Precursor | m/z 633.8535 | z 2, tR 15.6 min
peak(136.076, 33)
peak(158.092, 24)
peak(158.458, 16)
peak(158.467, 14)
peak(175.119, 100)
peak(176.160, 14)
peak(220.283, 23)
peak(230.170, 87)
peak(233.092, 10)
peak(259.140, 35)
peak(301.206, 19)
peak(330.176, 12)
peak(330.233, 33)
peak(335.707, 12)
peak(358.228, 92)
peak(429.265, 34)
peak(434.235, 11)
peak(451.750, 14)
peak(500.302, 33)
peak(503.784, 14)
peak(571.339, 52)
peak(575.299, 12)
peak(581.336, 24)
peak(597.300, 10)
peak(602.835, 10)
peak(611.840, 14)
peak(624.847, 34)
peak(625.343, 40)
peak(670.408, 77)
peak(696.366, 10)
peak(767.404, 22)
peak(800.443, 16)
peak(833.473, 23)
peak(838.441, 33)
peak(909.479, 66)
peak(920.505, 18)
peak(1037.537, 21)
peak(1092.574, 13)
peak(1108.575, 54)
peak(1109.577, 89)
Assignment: [+229.1629]-QAAAVYSATR, probability 99%
Theoretical neutral mass: 1265.6931 Da | Precursor mass error: -0.5 ppm | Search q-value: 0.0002
Peak assignments: 175.12 -> y1, 434.24 -> y4, 597.30 -> y5, 696.37 -> y6, 767.40 -> y7, 838.44 -> y8, 909.48 -> y9, 358.23 -> b1, 429.27 -> b2, 500.30 -> b3, 571.34 -> b4, 670.41 -> b5, 833.47 -> b6, 920.51 -> b7, 158.09 -> y1-NH3, 259.14 -> y2-NH3, 330.18 -> y3-NH3, 330.23 -> a1, 624.85 -> prec-H2O(2+), 625.34 -> prec-NH3(2+), 136.08 -> Imm-Y, 230.17 -> cleaved tag

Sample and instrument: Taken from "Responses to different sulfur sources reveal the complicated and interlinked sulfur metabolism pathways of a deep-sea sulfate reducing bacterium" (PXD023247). organism=Oceanidesulfovibrio marinus. Conditions of this sample: run type: fraction series; strain: CS1; material: cells. Protease used: trypsin. Instrument and fragmentation method: Q Exactive Plus, HCD.